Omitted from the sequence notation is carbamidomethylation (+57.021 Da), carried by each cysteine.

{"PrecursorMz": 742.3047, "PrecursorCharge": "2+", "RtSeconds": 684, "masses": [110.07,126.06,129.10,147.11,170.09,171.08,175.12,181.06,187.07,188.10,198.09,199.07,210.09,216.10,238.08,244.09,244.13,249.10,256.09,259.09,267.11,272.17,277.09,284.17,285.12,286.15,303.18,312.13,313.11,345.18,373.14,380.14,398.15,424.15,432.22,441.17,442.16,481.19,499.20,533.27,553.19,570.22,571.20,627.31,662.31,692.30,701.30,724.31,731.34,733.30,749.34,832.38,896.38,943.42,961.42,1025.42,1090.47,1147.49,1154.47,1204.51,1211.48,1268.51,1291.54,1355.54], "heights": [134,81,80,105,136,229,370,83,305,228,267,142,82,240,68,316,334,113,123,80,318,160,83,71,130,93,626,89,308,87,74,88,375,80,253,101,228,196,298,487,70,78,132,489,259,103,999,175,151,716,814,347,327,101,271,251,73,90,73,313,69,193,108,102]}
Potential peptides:
1. QSGGEEM[Oxidation]SETEQR	firm, 99%
Molecular formula: C55H90N18O28S
Precursor mass error: +3.8 ppm
Explained intensity: 62%
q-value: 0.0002
Neutral mass: 1482.595 Da
Order taken from the database: none
Peaks accounted for:
175.12	y1
187.07	internal GE
188.10	a2
198.09	b2-H2O
199.07	b2-NH3
216.10	b2
244.09	internal GGE
256.09	b3-NH3
259.09	internal EE
277.09	internal EM[Oxidation]
286.15	y2-NH3
303.18	y2
312.13	b4-H2O
313.11	b4-NH3
373.14	internal GGEE
432.22	y3
441.17	b5-H2O
442.16	b5-NH3
533.27	y4
570.22	b6-H2O
571.20	b6-NH3
662.31	y5
731.34	y6-H2O
733.30	precursor-H2O++
749.34	y6
832.38	y7-CH4SO
896.38	y7
961.42	y8-CH4SO
1025.42	y8
1147.49	y10-CH4SO
1154.47	y9
1204.51	y11-CH4SO
1211.48	y10
1268.51	y11
1291.54	y12-CH4SO
1355.54	y12

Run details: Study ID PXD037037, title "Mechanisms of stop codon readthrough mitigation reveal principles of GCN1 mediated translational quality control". Species in the dataset: Caenorhabditis elegans and Homo sapiens. Proteolysis: trypsin. For these measurements the instrument was Q Exactive HF and fragmentation was done by HCD.